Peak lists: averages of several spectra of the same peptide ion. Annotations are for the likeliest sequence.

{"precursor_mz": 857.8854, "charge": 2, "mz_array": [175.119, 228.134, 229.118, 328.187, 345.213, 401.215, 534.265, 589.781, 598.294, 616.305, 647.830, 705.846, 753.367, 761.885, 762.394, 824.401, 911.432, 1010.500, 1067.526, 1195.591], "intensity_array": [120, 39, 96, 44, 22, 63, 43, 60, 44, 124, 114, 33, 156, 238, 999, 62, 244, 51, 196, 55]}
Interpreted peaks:
175.119 → y1 +R
401.215 → y3 +PE
229.118 → b2 +ID
328.187 → b3 +V
Putative IDs:
* IDVQGVSC[Carbamidomethyl]HC[Carbamidomethyl]SAPER (prob. 0.90)
Mods: carbamidomethylation on C8 and carbamidomethylation on C10; Monoisotopic mass: 1713.7563 Da; Bonds covered: 4 of 14

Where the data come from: The sample derives from Escherichia coli. The experiment used HCD for fragmentation.